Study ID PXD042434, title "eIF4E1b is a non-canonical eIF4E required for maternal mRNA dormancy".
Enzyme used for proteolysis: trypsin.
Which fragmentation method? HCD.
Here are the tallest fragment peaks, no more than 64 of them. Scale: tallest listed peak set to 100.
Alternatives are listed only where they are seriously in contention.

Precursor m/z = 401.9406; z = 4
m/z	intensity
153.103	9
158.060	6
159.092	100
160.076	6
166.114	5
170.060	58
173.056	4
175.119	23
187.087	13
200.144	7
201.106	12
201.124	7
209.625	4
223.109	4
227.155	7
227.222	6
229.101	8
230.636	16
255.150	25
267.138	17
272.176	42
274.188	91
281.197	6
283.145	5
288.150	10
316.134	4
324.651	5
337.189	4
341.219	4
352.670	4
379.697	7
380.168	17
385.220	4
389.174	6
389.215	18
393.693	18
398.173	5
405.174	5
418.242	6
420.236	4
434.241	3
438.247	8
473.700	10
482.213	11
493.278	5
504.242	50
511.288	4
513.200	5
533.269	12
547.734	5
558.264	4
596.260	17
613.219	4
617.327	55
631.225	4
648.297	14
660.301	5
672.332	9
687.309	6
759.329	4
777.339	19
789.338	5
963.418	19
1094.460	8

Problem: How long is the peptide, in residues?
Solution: It contains 13 residues.

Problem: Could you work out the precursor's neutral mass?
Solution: M = (m/z − 1.00728) × 4 = 1603.733 Da.

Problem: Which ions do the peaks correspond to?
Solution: imm W 159.092, b2 173.056, y3++ 209.625, y4++ 267.138, y5++ 324.651, y6-H2O++ 380.168, y6++ 389.174, y3 418.242, y7-NH3++ 473.700, y7++ 482.213, b5-H2O 493.278, b5 511.288, y4 533.269, y8++ 547.734, y9++ 596.260, y5 648.297, y10++ 660.301, y6-H2O 759.329, y6 777.339, y7 963.418, y8 1094.460

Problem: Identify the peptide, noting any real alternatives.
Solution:
#1 DGIKPMWEDDRN[Deamidated]K - 99%

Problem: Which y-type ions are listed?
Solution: y3, y4, y5, y6, y7, y8, y9 and y10.

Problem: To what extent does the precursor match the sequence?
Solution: m/z calculated: 401.9398. Resulting error: +2.0 ppm.

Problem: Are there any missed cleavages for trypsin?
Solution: 1 found, after R11.